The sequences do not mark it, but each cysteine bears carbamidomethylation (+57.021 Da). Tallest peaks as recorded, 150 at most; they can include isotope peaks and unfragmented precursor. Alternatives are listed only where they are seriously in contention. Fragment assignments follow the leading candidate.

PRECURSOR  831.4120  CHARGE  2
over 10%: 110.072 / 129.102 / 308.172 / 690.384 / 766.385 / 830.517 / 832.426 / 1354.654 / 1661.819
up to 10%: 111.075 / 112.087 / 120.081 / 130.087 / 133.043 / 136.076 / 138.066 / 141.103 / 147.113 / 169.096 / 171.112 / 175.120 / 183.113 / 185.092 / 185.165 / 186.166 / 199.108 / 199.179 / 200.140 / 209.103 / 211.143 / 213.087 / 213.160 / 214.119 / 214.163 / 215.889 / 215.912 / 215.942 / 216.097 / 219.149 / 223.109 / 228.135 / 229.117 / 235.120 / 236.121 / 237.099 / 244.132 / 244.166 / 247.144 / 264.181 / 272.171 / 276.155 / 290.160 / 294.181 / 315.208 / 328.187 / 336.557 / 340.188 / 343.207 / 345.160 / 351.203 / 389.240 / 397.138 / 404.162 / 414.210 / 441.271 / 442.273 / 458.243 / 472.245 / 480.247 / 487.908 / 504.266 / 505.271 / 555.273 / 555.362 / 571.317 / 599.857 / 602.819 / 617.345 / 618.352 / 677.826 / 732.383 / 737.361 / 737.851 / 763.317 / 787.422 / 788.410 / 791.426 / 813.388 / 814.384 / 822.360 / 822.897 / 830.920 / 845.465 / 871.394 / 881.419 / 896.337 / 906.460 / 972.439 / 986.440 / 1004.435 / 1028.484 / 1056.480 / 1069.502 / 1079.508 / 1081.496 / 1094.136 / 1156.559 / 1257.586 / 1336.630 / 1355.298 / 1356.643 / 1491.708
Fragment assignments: {"147.113": "y1 +K", "294.181": "y2 +F", "351.203": "y3 +G", "480.247": "y4 +E", "690.384": "y6 +PL", "791.426": "y7 +T", "906.460": "y8 +D", "1156.559": "y10 +SY", "1257.586": "y11 +T", "1354.654": "y12 +P", "677.826": "y12++", "1491.708": "y13 +H", "171.112": "b2 +VA", "308.172": "b3 +H", "871.394": "b8", "972.439": "b9 +T", "1069.502": "b10 +P", "129.102": "y1-H2O", "130.087": "y1-NH3", "1336.630": "y12-H2O", "737.361": "y13-H2O++", "737.851": "y13-NH3++", "290.160": "b3-H2O", "822.897": "parent-NH3++", "1661.819": "parent", "199.108": "int(PT)", "209.103": "int(AH)", "211.143": "int(PL)", "235.120": "int(HP)", "340.188": "int(PLE)", "110.072": "immonium H", "120.081": "immonium F", "136.076": "immonium Y", "111.075": "immonium H iso1"}
Match: VAHPTSYDTPLEGFK
Probability: 99%
Not ruled out: none in contention
PTMs: none
Formula: C76H112N18O24
Theoretical neutral mass: 1660.8097 Da
Error: -0.1 ppm
Bonds covered: 12 of 14
From protein: phosphoglucomutase (alpha-D-glucose-1,6-bisphosphate-dependent) (LOC100828045, A0A0Q3K268)
Taxon: Brachypodium distachyon
Order taken from the database: V1-A2, S6-Y7

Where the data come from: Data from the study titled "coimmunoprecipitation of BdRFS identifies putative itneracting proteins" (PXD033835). Sampled organism(s): Brachypodium distachyon. The study looks for proteins that interact with the Brachypodium distachyon Regulator of Stress and Flowering protein (BdRFS) in healthy leaf tissue. An N-terminally His-SUMO-tagged BdRFS, truncated by its first 45 residues to make it soluble, was used as bait for co-immunoprecipitation, and the eluted proteins were identified by LC-MS/MS. Sample details: material: leaf; health: healthy; extract: co-immunoprecipitation eluate, in-gel trypsin digest. Proteolysis was carried out with trypsin. MS/MS acquired on Q Exactive HF. These are deconvoluted peaks, so an ion of higher charge, the precursor included, can appear at its 1+ m/z.